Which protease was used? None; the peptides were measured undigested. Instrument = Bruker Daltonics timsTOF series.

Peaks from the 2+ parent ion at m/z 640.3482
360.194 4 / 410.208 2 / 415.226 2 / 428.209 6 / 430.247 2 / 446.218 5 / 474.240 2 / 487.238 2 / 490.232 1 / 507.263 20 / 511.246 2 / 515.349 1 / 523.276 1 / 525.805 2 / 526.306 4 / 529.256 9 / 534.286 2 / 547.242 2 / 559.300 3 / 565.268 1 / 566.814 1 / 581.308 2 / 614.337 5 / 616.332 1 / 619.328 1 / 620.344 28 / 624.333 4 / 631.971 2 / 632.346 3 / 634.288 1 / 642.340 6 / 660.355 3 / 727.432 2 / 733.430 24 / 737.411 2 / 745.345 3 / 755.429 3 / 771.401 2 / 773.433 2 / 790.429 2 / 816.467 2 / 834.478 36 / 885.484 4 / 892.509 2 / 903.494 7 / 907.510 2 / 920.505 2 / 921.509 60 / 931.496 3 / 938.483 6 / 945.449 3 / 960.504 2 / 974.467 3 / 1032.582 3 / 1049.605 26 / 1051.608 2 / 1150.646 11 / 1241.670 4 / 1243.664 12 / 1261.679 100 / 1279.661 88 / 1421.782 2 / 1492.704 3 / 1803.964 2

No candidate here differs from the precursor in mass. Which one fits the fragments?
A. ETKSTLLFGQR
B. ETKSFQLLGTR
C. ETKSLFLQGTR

A

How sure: 99%
Matched peaks: 360.194: y3 | 428.209: b4-H2O | 446.218: b4 | 490.232: y4-NH3 | 507.263: y4 | 529.256: b5-H2O | 566.814: y10-H2O^2 | 620.344: y5 | 642.340: b6-H2O | 660.355: b6 | 733.430: y6 | 755.429: b7-H2O | 773.433: b7 | 816.467: y7-H2O | 834.478: y7 | 892.509: a8 | 920.505: b8 | 921.509: y8 | 960.504: b9-NH3 | 1032.582: y9-NH3 | 1049.605: y9 | 1150.646: y10